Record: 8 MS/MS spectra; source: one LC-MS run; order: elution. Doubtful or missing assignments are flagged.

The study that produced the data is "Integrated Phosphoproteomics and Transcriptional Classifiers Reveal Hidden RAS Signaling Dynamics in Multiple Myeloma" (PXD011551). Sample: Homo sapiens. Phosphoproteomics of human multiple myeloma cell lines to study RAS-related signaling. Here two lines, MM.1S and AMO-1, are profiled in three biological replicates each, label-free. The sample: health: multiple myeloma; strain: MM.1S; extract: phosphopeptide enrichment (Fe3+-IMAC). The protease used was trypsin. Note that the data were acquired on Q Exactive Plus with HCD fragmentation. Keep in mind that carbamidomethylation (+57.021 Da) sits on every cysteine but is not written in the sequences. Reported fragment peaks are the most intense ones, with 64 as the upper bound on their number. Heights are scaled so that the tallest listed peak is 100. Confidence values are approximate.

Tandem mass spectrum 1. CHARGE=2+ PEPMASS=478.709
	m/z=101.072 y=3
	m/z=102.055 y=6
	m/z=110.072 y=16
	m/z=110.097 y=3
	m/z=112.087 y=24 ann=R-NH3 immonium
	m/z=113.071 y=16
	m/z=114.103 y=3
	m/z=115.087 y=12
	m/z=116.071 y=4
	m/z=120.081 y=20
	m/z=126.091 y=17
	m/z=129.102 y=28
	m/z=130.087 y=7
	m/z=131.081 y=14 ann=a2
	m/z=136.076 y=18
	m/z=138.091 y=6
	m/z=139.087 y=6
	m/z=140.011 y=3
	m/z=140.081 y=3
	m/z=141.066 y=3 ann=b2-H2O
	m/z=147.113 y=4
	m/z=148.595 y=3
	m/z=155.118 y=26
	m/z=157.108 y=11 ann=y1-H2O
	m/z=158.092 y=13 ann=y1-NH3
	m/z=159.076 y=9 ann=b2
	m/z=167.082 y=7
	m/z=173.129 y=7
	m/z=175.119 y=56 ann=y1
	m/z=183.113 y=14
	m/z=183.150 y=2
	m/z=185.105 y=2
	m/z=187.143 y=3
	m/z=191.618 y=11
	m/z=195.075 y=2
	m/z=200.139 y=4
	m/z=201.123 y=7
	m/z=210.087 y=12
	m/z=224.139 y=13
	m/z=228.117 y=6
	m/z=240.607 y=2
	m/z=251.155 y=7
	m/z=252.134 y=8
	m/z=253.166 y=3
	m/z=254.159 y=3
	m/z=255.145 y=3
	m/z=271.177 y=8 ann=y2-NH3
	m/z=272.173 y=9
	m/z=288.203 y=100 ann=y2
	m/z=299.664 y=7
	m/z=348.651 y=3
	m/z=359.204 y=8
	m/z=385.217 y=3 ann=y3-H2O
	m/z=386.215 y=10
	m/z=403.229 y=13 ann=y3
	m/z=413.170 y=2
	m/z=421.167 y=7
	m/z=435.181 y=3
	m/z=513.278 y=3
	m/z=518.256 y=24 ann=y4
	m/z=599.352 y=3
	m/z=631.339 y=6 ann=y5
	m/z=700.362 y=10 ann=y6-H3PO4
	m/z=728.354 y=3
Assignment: ASS[Phospho]LDDLR (95%)

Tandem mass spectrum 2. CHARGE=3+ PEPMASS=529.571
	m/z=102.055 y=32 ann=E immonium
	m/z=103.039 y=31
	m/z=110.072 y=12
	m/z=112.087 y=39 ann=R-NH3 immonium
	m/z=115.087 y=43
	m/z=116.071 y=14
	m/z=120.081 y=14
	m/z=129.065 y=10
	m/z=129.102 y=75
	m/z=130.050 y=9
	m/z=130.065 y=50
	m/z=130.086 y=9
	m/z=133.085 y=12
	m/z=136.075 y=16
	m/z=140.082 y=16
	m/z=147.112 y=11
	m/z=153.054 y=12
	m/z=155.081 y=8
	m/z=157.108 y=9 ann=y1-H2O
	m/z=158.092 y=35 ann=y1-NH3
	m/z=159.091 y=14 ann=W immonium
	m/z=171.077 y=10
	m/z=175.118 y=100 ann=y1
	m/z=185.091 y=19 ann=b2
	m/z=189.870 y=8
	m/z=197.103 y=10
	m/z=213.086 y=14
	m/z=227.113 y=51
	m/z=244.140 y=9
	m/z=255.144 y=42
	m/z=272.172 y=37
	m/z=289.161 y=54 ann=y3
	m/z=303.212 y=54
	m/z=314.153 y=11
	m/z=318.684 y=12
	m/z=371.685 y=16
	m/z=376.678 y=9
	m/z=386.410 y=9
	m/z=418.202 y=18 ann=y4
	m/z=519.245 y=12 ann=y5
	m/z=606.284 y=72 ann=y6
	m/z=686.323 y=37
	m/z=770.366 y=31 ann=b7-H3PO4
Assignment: SPSRSS[Phospho]WLSTEGGR (40%); or SPSRS[Phospho]SWLSTEGGR (25%); or SPS[Phospho]RSSWLSTEGGR (20%); or S[Phospho]PSRSSWLSTEGGR (15%)

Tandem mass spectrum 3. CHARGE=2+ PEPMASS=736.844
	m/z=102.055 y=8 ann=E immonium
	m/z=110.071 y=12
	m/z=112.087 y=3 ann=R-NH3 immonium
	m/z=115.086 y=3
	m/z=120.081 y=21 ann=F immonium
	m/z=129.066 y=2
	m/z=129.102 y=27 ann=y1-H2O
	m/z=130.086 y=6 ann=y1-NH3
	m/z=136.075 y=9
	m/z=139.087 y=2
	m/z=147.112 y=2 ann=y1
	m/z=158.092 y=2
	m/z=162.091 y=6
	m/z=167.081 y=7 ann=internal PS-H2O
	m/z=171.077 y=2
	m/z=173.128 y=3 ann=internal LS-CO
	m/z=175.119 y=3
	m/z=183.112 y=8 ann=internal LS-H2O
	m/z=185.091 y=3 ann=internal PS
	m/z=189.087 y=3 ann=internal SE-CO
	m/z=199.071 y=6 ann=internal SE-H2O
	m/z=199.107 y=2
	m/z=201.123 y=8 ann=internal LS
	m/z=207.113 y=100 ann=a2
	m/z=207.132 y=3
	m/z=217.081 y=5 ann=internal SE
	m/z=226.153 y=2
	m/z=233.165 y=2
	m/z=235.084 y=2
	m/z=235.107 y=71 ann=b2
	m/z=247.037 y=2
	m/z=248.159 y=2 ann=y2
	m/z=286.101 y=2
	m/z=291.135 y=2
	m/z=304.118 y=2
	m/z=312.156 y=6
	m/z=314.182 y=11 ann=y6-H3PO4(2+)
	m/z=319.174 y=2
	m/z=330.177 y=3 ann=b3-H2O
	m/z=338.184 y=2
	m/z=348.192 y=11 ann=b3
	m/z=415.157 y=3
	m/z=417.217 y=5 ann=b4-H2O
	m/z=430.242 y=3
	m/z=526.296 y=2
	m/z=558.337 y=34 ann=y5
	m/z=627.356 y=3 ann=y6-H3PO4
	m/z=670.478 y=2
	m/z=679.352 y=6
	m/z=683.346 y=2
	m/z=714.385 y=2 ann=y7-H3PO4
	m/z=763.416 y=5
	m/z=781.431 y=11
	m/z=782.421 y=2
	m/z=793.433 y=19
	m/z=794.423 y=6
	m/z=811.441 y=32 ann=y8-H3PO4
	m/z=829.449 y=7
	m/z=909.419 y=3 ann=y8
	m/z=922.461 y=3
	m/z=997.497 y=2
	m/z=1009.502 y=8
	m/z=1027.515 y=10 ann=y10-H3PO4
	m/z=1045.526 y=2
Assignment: SFLSEPSS[Phospho]PGRTK (95%)

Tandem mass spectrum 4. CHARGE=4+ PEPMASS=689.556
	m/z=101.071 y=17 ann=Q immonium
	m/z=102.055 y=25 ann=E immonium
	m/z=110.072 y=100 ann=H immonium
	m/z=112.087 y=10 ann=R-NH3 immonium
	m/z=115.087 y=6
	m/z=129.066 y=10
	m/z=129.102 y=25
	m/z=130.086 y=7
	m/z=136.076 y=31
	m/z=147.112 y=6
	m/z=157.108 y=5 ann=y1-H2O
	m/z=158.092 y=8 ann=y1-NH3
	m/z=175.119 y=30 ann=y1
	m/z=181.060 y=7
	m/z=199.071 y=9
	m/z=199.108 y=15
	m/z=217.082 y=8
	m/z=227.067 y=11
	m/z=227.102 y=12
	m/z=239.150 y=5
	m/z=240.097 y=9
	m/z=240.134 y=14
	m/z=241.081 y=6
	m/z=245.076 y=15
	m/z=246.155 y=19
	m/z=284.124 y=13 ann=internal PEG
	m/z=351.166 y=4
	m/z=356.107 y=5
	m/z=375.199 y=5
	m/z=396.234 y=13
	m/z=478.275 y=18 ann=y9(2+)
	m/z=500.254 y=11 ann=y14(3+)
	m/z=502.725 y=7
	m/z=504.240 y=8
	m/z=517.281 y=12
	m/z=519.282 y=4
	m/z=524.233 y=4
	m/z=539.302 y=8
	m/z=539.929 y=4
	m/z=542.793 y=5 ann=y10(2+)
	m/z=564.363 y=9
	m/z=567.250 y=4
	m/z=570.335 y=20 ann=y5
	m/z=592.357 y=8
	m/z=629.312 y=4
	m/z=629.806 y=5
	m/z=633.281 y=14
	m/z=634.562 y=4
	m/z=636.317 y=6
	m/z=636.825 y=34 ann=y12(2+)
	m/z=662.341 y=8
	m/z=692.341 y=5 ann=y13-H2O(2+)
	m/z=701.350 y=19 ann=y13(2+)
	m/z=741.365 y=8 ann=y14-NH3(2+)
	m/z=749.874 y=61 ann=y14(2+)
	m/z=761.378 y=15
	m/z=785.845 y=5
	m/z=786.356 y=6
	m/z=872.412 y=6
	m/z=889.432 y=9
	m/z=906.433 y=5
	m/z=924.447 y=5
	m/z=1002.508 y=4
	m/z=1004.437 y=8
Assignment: TT[Phospho]SVRS[Phospho]EAGAHPEGMEGATRPGLQR (25%); or TTS[Phospho]VRS[Phospho]EAGAHPEGMEGATRPGLQR (20%); or TT[Phospho]S[Phospho]VRSEAGAHPEGMEGATRPGLQR (20%); or T[Phospho]TSVRS[Phospho]EAGAHPEGMEGATRPGLQR (10%)

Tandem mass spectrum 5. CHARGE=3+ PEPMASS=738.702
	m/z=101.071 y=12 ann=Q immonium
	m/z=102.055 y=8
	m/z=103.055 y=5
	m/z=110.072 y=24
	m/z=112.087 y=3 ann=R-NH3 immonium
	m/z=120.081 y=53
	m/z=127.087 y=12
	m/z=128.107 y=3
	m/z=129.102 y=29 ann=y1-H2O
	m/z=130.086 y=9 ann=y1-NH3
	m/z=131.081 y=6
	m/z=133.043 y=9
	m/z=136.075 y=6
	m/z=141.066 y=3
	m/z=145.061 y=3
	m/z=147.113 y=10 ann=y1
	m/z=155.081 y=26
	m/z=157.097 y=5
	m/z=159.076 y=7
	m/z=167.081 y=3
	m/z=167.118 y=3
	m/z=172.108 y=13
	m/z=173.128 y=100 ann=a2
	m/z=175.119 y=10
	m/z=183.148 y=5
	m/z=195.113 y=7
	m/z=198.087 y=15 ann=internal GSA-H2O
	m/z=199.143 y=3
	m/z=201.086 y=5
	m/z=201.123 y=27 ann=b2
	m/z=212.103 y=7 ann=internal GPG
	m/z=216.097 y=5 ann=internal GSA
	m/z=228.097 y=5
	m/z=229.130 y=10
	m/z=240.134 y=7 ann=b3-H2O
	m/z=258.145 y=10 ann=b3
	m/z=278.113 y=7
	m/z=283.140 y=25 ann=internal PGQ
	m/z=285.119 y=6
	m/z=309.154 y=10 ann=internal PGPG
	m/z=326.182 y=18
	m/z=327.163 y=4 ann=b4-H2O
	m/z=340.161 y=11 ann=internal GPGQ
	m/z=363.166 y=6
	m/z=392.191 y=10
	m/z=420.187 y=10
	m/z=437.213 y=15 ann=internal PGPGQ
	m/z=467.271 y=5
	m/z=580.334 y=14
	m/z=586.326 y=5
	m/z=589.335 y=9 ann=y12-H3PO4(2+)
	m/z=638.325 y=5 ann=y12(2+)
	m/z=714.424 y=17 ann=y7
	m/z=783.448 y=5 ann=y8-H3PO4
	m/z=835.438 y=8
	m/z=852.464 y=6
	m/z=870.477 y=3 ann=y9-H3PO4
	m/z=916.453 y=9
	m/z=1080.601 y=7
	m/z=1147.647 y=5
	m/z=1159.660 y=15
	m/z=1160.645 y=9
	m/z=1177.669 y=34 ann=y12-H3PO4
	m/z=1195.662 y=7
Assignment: SLGSASPGPGQPPLSS[Phospho]PTRGGVK (85%)

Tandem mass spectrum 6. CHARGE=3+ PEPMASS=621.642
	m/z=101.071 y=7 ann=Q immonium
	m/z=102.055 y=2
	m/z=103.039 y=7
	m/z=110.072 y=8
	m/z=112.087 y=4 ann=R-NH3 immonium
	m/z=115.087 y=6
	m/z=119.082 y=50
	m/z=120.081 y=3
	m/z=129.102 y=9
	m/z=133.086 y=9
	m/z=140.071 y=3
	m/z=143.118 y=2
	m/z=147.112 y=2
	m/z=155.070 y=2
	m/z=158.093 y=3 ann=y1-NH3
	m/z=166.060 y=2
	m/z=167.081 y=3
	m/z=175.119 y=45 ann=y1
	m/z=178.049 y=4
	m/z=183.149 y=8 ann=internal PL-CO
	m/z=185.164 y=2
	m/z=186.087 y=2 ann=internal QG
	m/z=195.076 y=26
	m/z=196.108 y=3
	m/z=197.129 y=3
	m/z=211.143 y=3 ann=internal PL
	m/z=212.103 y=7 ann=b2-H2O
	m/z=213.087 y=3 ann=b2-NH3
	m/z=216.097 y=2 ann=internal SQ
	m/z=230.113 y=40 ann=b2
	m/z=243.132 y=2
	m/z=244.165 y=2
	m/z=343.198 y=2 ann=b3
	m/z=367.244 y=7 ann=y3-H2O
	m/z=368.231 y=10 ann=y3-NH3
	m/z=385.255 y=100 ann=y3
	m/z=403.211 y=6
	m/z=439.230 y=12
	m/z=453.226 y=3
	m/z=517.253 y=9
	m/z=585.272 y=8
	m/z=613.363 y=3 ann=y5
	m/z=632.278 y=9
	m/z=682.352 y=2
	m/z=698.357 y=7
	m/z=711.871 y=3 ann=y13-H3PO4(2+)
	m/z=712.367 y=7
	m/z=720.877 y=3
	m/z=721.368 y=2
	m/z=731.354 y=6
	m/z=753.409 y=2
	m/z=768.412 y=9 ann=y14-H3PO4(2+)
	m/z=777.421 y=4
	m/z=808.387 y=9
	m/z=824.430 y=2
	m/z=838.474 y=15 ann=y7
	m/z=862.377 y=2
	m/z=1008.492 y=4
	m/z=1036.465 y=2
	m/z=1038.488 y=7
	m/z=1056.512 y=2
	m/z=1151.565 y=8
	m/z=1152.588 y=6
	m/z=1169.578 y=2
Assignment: TQLSQGRSS[Phospho]PQLDPLR (65%); or TQLS[Phospho]QGRSSPQLDPLR (20%); or TQLSQGRS[Phospho]SPQLDPLR (5%)

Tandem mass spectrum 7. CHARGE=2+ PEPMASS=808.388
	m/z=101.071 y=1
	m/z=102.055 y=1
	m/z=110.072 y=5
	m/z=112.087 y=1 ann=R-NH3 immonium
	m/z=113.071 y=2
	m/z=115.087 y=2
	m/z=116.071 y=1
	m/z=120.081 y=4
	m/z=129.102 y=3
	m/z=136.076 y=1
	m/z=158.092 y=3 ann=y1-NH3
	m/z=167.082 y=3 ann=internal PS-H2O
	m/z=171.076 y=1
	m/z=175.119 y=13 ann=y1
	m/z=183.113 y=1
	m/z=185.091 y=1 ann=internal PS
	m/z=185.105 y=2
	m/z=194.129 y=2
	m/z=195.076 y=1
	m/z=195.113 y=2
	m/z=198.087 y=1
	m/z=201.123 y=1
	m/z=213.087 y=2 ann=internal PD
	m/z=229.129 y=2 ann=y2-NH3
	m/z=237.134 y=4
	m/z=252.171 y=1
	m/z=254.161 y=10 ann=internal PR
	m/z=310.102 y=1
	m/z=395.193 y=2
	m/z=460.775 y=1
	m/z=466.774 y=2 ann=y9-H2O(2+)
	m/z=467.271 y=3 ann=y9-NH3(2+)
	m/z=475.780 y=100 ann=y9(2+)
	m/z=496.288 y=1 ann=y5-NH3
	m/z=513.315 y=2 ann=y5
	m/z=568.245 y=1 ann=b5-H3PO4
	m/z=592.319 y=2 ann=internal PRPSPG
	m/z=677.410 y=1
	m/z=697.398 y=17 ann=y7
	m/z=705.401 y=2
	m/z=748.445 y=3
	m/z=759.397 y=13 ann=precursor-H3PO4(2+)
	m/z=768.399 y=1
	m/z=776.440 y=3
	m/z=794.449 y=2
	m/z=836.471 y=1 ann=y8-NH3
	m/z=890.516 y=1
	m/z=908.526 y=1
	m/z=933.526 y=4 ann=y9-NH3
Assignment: [Acetyl]-MIS[Phospho]PDPRPSPGLAR (90%)

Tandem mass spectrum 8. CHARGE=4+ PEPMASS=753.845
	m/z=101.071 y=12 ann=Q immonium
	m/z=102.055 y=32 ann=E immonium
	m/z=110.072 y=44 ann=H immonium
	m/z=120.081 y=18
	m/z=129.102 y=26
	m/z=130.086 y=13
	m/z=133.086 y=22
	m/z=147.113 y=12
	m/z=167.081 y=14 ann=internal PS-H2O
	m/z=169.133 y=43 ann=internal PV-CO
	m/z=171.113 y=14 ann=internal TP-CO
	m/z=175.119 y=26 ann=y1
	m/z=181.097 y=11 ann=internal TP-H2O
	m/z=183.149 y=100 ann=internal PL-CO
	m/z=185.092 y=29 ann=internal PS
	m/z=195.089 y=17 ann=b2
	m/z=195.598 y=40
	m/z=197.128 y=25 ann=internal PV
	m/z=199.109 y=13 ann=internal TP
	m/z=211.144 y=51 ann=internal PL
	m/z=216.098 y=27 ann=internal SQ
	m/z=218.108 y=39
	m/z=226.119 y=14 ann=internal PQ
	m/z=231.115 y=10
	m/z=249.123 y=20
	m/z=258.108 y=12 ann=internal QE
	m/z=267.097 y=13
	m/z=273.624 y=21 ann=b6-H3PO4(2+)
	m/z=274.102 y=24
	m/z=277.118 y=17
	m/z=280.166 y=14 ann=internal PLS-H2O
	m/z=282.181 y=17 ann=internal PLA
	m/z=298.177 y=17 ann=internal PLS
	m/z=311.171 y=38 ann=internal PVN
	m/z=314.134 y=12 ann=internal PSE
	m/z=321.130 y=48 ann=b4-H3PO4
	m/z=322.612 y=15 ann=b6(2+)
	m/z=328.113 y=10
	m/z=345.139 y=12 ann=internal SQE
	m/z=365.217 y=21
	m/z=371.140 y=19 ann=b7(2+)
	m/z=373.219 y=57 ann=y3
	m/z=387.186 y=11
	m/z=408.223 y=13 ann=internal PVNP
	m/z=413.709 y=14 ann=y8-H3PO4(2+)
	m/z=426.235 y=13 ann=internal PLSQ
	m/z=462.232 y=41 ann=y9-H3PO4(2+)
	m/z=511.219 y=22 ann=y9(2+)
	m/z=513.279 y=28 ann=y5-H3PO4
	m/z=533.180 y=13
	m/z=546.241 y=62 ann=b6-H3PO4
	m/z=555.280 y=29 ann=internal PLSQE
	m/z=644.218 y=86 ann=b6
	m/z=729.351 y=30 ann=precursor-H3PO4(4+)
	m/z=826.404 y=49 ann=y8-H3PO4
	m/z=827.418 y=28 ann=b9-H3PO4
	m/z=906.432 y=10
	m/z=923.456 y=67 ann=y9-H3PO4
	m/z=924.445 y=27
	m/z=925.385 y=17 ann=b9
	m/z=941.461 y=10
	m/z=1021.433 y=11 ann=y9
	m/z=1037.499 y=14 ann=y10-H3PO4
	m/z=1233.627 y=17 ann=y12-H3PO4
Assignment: HGGS[Phospho]PQPLATTPLSQEPVNPPSEAS[Phospho]PTR (85%)